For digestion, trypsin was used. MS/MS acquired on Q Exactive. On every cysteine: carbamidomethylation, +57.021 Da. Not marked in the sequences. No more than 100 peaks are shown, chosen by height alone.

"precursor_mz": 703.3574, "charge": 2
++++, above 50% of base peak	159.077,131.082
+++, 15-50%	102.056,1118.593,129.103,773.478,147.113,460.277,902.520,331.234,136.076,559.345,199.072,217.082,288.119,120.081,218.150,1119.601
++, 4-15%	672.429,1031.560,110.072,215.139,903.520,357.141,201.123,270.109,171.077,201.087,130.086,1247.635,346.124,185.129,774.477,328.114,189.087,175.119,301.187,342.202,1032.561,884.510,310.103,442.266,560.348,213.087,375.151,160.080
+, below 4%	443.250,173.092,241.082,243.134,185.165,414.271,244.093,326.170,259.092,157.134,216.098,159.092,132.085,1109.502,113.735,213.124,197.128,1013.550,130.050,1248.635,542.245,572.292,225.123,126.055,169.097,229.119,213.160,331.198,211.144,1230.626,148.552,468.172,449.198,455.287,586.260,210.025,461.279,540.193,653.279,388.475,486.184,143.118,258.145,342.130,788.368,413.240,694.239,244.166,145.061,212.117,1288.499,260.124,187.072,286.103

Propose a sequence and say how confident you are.
SAESEETLVELAK, 0.99

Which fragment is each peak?
102.056,E immonium
129.103,y1-H2O
130.086,y1-NH3
131.082,a2
132.085,a2 iso1
147.113,y1
157.134,int(LA-CO)
159.077,b2
160.080,b2 iso1
173.092,int(AE-CO)
185.129,int(LA)
185.165,int(LV-CO)
189.087,int(ES-CO)
197.128,int(TL-H2O)
199.072,int(ES-H2O)
201.087,int(AE)
201.123,y2-NH3
213.160,int(LV)
215.139,int(TL)
217.082,int(ES)
218.150,y2
225.123,int(EL-H2O)
229.119,int(VE)
241.082,int(EE-H2O)
243.134,int(EL)
259.092,int(EE)
260.124,a3
270.109,b3-H2O
288.119,b3
328.114,int(ESE-H2O)
331.234,y3
342.202,int(LVE)
346.124,int(ESE)
357.141,b4-H2O
375.151,b4
413.240,int(VELA)
442.266,y4-H2O
443.250,y4-NH3
455.287,int(LVEL)
460.277,y4
461.279,y4 iso1
486.184,b5-H2O
559.345,y5
560.348,y5 iso1
672.429,y6
773.478,y7
774.477,y7 iso1
884.510,y8-H2O
902.520,y8
903.520,y8 iso1
1013.550,y9-H2O
1031.560,y9
1032.561,y9 iso1
1118.593,y10
1119.601,y10 iso1
1247.635,y11
1248.635,y11 iso1

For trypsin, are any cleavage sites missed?
None.

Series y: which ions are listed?
y1, y2, y3, y4, y5, y6, y7, y8, y9, y10 and y11.

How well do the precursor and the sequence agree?
The theoretical m/z is 703.3565, which gives an error of +1.3 ppm.